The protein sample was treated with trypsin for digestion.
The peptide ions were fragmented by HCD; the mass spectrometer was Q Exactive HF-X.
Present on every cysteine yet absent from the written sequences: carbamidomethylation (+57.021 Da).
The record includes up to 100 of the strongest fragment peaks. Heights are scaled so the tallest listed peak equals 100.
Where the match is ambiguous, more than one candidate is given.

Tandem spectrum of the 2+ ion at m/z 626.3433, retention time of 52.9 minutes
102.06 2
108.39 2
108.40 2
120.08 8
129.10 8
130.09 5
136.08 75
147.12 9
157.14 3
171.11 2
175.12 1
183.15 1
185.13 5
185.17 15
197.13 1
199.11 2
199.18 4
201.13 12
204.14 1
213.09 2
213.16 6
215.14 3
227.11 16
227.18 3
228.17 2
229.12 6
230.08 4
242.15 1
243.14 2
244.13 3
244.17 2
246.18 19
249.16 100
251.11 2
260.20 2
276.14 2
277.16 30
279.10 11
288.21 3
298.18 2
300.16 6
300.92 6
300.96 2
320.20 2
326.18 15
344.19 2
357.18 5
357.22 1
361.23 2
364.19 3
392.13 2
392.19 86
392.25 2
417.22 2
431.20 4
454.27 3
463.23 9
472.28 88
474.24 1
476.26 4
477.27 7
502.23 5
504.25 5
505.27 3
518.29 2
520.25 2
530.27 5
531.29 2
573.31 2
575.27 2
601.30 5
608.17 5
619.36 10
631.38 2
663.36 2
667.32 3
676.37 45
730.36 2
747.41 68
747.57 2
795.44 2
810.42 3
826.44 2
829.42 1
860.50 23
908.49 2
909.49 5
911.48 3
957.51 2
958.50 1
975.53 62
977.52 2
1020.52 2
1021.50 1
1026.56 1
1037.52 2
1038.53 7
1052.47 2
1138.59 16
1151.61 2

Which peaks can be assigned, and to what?
147.12 is y1, 246.18 is y2, 472.28 is y4, 619.36 is y5, 676.37 is y6, 747.41 is y7, 860.50 is y8, 975.53 is y9, 1138.59 is y10, 277.16 is b2, 392.19 is b3, 505.27 is b4, 129.10 is y1-18, 130.09 is y1-17, 228.17 is y2-18, 454.27 is y4-18, 957.51 is y9-18, 958.50 is y9-17, 249.16 is a2, 364.19 is a3, 477.27 is a4, 157.14 is internal-IA-28, 185.13 is internal-IA, 199.11 is internal-PE-28, 201.13 is internal-DI-28, 227.11 is internal-PE, 229.12 is internal-DI, 242.15 is internal-IAG, 251.11 is internal-YD-28, 276.14 is internal-AGF, 279.10 is internal-YD, 300.16 is internal-DIA, 326.18 is internal-PEV, 431.20 is internal-GFPE, 463.23 is internal-YDIA, 102.06 is immonium E, 120.08 is immonium F, 136.08 is immonium Y

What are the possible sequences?
IYDIAGFPEVK (confident)